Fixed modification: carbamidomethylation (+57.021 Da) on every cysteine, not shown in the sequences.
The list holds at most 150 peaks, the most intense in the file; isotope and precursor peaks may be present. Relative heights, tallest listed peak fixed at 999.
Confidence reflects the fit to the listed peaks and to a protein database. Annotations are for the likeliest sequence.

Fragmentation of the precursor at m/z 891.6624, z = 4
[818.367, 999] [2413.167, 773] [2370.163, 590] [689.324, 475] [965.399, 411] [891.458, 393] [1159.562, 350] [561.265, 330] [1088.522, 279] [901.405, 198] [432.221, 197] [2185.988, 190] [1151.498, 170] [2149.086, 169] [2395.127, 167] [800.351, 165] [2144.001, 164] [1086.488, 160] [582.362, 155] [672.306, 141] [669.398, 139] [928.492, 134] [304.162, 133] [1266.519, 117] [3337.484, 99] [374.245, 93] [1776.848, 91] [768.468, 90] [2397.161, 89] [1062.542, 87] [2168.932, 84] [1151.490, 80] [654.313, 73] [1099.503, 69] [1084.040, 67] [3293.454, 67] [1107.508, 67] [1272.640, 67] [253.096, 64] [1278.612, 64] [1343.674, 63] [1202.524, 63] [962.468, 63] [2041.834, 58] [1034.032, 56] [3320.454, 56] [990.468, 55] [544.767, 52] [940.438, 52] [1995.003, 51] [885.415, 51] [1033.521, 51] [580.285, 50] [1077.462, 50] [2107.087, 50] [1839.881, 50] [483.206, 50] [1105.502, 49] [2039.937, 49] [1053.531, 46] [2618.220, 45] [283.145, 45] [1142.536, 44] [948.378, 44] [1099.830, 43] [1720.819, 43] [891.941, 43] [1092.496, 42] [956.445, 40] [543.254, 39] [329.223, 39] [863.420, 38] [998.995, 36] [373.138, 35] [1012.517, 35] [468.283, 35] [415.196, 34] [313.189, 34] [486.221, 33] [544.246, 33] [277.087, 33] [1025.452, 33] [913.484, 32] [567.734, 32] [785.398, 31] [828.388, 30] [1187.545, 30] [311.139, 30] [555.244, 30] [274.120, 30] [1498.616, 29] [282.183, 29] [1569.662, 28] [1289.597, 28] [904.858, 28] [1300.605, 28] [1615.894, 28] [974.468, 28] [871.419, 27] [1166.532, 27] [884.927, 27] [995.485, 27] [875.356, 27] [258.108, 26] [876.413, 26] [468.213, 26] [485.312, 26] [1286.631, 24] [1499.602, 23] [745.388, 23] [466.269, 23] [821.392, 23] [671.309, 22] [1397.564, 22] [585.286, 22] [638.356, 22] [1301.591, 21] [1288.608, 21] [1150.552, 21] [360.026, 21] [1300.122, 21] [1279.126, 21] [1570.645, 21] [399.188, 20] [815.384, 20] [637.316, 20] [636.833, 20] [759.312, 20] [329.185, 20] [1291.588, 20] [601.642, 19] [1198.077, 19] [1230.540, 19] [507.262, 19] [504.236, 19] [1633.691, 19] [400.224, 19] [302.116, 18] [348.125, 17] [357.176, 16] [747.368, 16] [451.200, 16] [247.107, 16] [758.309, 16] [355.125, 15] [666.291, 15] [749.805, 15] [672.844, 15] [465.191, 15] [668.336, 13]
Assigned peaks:
- 253.096: HD internal
- 258.108: EQ internal
- 274.120: DW-CO internal
- 277.087: M[Oxidation]E internal
- 283.145: FY-CO internal
- 302.116: DW internal
- 304.162: y2+
- 311.139: FY internal
- 348.125: TMD internal
- 374.245: b3+
- 415.196: y3-NH3+
- 432.221: y3+
- 483.206: y7++
- 543.254: y4-H2O+
- 544.246: y4-NH3+
- 561.265: y4+
- 567.734: y8-NH3++
- 638.356: b5+
- 671.309: y5-H2O+
- 672.306: y5-NH3+
- 689.324: y5+
- 749.805: y11++
- 800.351: y6-H2O+
- 818.367: y6+
- 901.405: y7-CH4SO+
- 948.378: y7-NH3+
- 965.399: y7+
- 1033.521: b19++
- 1084.040: b20++
- 1151.490: y8+
- 1198.077: b22-H2O++
- 1266.519: y9+
- 1300.122: b23++
- 1397.564: y10+
- 1498.616: y11+
- 1633.691: y14-CH4SO+
- 1995.003: b18+
- 2149.086: b20-H2O+
- 2395.127: b22-H2O+
- 2413.167: b22+
- 3320.454: y28-NH3+
- 3337.484: y28+
Putative peptide: ILFYTGVNHK[Carbamyl]IGEVHDGAATMDWM[Oxidation]EQEQER, probability 40% / something unlisted, probability 60%
Measured neutral mass: 3562.620 Da

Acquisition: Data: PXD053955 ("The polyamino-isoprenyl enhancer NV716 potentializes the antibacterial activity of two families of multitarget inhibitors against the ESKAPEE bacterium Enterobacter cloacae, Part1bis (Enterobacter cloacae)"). The origin of the sample is Enterobacter cloacae. The sample: strain: ATCC 23355; material: cell lysate; extract: streptavidin enrichment of click-labelled proteins. The digesting enzyme was trypsin. Acquisition instrument: Q Exactive Plus. Where isotope peaks gave a fragment's charge, it was converted to its singly charged m/z.